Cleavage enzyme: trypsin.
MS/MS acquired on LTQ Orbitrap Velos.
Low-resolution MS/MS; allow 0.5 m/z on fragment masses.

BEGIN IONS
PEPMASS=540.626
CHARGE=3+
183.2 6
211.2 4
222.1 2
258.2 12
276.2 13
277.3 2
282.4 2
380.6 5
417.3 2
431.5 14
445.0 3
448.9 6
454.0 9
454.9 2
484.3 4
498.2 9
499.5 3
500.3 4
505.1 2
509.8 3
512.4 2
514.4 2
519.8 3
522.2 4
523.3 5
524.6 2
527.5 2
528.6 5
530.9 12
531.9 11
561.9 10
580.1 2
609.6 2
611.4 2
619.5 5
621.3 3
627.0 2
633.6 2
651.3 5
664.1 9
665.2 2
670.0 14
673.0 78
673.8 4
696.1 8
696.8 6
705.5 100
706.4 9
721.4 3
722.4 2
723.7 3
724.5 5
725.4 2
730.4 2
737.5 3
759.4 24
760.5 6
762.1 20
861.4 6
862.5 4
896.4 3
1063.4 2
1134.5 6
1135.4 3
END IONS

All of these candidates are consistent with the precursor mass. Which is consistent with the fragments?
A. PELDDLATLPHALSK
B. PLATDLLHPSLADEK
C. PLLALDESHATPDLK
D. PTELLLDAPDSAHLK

B - PLATDLLHPSLADEK. A count of matched b and y ions gives 3 for A, 22 for B, 6 for C and 3 for D.

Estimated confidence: near certain, 99%
Assignments: y2 at 276.2, y7 at 759.4, y8 at 896.4, y8++ at 448.9, y10++ at 561.9, y11++ at 619.5, y12++ at 670.0, y13++ at 705.5, y14++ at 762.1, b2 at 211.2, b5 at 498.2, b7 at 724.5, b8 at 861.4, b8++ at 431.5, b10++ at 523.3, b13++ at 673.0, b14++ at 737.5, y2-H2O at 258.2, b13-H2O++ at 664.1, a2 at 183.2, b7 M+1 at 725.4, y7 M+1 at 760.5